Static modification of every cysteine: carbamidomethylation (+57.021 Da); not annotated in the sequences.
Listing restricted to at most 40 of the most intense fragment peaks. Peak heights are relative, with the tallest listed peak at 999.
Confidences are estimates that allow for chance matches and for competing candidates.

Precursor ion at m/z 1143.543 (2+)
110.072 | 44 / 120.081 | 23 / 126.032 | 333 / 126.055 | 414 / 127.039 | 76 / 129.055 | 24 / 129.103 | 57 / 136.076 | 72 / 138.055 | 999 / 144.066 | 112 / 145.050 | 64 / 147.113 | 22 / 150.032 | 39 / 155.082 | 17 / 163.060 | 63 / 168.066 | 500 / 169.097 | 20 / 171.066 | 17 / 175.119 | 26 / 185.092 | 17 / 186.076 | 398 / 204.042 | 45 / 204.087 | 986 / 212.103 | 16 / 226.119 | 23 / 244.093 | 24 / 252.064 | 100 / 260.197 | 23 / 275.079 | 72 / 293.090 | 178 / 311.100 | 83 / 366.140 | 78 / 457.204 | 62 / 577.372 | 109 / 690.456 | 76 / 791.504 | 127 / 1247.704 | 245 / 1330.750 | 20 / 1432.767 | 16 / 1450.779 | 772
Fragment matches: {"138.055": "oxonium HexNAc fragment", "204.087": "oxonium HexNAc", "1450.779": "Y1", "168.066": "oxonium HexNAc-2H2O", "186.076": "oxonium HexNAc-H2O", "1247.704": "Y0", "791.504": "y7", "144.066": "oxonium HexNAc fragment", "577.372": "y5", "366.140": "oxonium HexHexNAc", "690.456": "y6", "457.204": "b4", "129.103": "y1-H2O", "244.093": "b2", "120.081": "immonium F", "260.197": "y2", "147.113": "y1"}
Rank 1: DQNVTLGFILK with an N-glycan of about 1038 Da, composition not settled
Match confidence: fairly high
Neutral mass: 2285.071 Da

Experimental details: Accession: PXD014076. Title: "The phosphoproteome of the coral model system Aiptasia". Sample: Exaiptasia diaphana. Sample conditions: material: whole anemones; extract: TiO2 phosphopeptide enrichment after high pH fractionation. Cleavage enzyme: trypsin. Charge deconvolution was applied to those fragments whose charge was readable.